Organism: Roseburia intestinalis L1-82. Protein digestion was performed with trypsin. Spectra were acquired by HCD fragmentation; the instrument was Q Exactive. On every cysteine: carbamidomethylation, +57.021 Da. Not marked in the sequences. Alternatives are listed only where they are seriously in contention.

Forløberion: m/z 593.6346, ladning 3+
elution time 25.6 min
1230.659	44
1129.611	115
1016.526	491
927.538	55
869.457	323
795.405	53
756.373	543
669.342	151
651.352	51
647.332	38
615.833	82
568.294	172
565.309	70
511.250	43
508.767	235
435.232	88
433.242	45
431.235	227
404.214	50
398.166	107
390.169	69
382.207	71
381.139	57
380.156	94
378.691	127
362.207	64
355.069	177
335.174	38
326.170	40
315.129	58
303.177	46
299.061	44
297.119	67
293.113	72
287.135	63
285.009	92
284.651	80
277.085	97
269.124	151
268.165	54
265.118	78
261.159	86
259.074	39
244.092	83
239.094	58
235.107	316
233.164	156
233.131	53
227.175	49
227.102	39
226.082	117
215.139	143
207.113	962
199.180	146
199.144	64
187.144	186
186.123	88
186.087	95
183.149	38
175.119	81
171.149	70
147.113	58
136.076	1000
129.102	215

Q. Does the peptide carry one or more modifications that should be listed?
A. No modification to report.

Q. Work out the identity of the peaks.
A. Imm-Y at 136.076 | y1 at 175.119 | internal NA at 186.087 | internal TI-CO at 187.144 | a2 at 207.113 | internal TI at 215.139 | internal EN-H2O at 226.082 | internal IF-CO at 233.164 | b2 at 235.107 | internal EN at 244.092 | internal IF at 261.159 | internal YE-CO at 265.118 | internal NAT-H2O at 269.124 | y6++ at 284.651 | internal NAT at 287.135 | internal YE at 293.113 | internal ENA-H2O at 297.119 | y3 at 303.177 | internal ENA at 315.129 | y7-H2O++ at 326.170 | y7++ at 335.174 | internal TIF at 362.207 | y8++ at 378.691 | y5 at 431.235 | internal ATIF at 433.242 | y9++ at 435.232 | y10++ at 508.767 | y11++ at 565.309 | y6 at 568.294 | y12++ at 615.833 | y13++ at 651.352 | y7 at 669.342 | y8 at 756.373 | y9 at 869.457 | y10 at 1016.526 | y11 at 1129.611 | y12 at 1230.659

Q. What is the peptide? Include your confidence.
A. AYENATIFISTHGAAGR (prob. 0.99)

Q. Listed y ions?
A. y1, y3, y5, y6, y7, y8, y9, y10, y11, y12 and y13.

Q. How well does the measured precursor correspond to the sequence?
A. The mass error is +4.1 ppm, as the calculated m/z is 593.6322.